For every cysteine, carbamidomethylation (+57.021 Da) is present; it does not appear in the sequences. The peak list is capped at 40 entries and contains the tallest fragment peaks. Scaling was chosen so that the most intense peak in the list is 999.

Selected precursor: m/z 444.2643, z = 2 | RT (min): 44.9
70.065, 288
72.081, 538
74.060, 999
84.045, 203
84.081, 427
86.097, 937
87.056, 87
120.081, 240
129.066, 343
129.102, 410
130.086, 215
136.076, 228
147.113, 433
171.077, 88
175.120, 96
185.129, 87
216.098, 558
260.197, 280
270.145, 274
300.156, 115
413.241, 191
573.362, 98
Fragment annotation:
72.08: V immonium
74.06: a1
84.05: E-H2O immonium
84.08: K-NH3 immonium
86.10: L/I immonium
87.06: N immonium
129.10: y1-H2O
130.09: y1-NH3
147.11: y1
185.13: internal AL
216.10: b2
260.20: y2
300.16: internal VEA
413.24: internal VEAL
573.36: y5
Candidates: {"TNVEALIK": "95%"}
Modified residues: none | Chemical formula: C39H70N10O13 | Explained intensity: 78% | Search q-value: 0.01 | Residues the ladder does not order: T1-N2, E4-L6

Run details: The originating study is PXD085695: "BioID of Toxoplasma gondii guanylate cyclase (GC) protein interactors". Sample: Toxoplasma gondii RH. Recorded for this sample: strain: RH; material: tachyzoites (purified from human foreskin fibroblasts); treatment: biotin 160 µM; time: 18 h; medium: D10 medium on human foreskin fibroblasts; extract: streptavidin pull-down of biotinylated proteins, on-bead trypsin digest. Digestion: trypsin. The measurements were made on Q Exactive.